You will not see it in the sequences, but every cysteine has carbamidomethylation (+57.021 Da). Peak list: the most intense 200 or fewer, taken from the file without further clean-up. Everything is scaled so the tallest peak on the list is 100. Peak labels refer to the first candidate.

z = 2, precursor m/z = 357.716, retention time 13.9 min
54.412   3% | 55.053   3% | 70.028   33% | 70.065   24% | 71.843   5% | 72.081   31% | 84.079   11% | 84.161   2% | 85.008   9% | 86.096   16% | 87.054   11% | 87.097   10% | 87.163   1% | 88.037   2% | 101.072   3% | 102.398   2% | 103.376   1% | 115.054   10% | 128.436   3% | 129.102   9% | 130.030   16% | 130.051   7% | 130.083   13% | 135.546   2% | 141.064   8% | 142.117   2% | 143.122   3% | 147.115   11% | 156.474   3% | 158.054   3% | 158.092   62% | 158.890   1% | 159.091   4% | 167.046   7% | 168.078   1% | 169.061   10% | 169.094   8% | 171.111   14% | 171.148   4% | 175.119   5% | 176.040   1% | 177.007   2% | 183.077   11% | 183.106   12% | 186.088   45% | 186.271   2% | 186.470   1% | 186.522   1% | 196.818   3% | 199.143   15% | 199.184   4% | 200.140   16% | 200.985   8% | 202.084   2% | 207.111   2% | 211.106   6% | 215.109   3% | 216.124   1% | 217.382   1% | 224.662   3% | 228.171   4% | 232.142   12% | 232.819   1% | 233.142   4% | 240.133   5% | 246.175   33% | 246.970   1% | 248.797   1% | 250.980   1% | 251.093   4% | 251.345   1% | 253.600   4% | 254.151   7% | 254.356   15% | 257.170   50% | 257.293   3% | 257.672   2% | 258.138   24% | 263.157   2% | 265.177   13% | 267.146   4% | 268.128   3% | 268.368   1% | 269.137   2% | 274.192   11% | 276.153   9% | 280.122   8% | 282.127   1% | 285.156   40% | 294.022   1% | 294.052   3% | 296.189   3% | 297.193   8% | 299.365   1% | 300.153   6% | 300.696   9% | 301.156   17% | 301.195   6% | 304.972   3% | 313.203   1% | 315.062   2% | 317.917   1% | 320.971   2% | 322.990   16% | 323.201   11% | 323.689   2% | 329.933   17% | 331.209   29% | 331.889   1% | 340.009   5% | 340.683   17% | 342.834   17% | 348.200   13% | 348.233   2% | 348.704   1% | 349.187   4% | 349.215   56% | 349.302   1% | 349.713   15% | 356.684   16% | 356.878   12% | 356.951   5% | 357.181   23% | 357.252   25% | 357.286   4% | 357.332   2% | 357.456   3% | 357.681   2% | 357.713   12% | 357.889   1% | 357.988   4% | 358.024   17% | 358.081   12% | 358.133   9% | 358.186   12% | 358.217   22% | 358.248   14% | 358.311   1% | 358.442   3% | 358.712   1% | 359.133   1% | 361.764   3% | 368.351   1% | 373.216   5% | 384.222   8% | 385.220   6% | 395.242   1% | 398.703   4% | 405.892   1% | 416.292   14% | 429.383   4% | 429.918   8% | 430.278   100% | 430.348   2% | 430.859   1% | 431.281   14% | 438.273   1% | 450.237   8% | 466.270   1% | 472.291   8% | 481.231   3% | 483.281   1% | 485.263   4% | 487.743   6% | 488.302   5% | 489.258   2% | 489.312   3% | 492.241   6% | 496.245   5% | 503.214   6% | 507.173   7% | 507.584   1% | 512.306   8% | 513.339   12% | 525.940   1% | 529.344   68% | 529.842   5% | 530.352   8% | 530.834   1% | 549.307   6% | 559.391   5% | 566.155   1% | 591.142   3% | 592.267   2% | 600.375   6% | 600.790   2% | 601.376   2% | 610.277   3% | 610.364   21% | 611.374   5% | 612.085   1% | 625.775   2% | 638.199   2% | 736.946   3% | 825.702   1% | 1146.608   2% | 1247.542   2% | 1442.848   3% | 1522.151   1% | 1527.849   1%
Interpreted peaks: y1 +R = 175.119 | y2 +G = 232.142 | y3 +V = 331.209 | y4 +V = 430.278 | y5 +V = 529.344 | y5++ = 265.177 | y6++ +A = 300.696 | b2 +NA = 186.088 | b3 +V = 285.156 | b4 +V = 384.222 | b2-H2O = 168.078 | b2-NH3 = 169.061 | b3-H2O = 267.146 | b3-NH3 = 268.128 | b5-NH3 = 466.270 | a1 = 87.054 | a2 = 158.092 | Imm-V = 72.081 | y6++ isotope = 301.195 | y4 isotope = 431.281 | y5 isotope = 530.352
Potential peptides: {"NAVVVGR": "near certain"}
Modified residues: none
Monoisotopic mass: 713.4184 Da
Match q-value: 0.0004
Observed mass: 713.417 Da

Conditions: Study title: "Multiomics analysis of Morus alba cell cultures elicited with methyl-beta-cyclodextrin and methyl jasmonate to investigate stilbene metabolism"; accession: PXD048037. Sample from Morus alba. Recorded for this sample: material: suspension culture cells; extract: total protein, phenol extraction, tryptic digest. The enzyme used for digestion was trypsin. Measured on 6550 iFunnel Q-TOF LC/MS (CID).